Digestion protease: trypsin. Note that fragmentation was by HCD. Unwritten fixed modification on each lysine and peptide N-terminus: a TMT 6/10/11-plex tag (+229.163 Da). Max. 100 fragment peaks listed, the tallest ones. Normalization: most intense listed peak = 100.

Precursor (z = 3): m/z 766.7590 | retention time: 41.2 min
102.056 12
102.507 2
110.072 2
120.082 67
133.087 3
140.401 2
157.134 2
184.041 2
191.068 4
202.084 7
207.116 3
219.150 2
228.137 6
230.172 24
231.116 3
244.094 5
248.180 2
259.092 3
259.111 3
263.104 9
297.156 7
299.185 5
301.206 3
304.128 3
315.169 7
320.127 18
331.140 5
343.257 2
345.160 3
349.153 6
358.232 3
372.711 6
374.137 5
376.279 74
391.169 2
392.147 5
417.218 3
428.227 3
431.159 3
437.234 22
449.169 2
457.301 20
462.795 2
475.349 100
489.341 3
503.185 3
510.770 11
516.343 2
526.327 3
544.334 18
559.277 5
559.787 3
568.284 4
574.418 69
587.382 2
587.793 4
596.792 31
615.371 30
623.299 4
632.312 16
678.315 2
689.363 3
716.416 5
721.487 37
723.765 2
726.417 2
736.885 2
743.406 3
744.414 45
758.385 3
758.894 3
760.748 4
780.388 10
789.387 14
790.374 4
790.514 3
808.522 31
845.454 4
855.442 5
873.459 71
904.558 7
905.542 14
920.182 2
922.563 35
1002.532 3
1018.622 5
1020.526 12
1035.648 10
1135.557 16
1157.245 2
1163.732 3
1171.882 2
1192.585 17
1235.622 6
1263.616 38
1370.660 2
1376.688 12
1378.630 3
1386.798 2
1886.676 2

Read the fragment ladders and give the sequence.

The precursor appears at m/z 766.7590 with charge 3+; its neutral mass is 2297.255 Da.

Reading the y ions from the C-terminus, with water plus a proton (19.018) as the start:
y1 376.279: +357.261 = K(+229.16)
y2 475.349: +99.070 = V
y3 574.418: +99.069 = V
y4 721.487: +147.069 = F
y5 808.522: +87.035 = S
y6 922.563: +114.041 = N
y7 1035.648: +113.085 = L/I
Intact peptide (MH+) less the final y ion: 1262.61 = an unresolved gap

In the b series, reading runs from the N-terminus and begins at a proton (1.007):
b1 301.206: +300.199 = A with the terminal +229.16
b2 358.232: +57.026 = G
b3 457.301: +99.069 = V
b4 544.334: +87.033 = S
b5 615.371: +71.037 = A
b6 744.414: +129.043 = E
b7 873.459: +129.045 = E
b8 1020.526: +147.067 = F
b9 1135.557: +115.031 = D
b10 1192.585: +57.028 = G
b11 1263.616: +71.031 = A

Match: AGVSAEEFDGALNSFVVK, calculated mass 2297.231 Da. The ladders do not distinguish L from I.

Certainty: 99%
Assigned peaks: {"102.056": "imm(E)", "120.082": "imm(F)", "202.084": "internal-NS", "228.137": "internal-LN", "230.172": "cleaved tag", "244.094": "internal-DGA", "259.092": "internal-EE", "263.104": "internal-FD", "297.156": "internal-LNS-H2O", "301.206": "b1+", "315.169": "internal-LNS", "320.127": "internal-FDG", "331.140": "internal-NSF-H2O", "349.153": "internal-NSF", "358.232": "b2+", "374.137": "internal-EFD-H2O", "376.279": "y1+", "392.147": "internal-EFD", "449.169": "internal-EFDG", "457.301": "b3+", "475.349": "y2+", "516.343": "a4+", "526.327": "b4-H2O+", "544.334": "b4+", "574.418": "y3+", "615.371": "b5+", "716.416": "a6+", "721.487": "y4+", "744.414": "b6+", "760.748": "prec-H2O+++", "790.514": "y5-H2O+", "808.522": "y5+", "855.442": "b7-H2O+", "873.459": "b7+", "904.558": "y6-H2O+", "905.542": "y6-NH3+", "922.563": "y6+", "1018.622": "y7-NH3+", "1020.526": "b8+", "1035.648": "y7+", "1135.557": "b9+", "1192.585": "b10+", "1235.622": "a11+", "1263.616": "b11+"}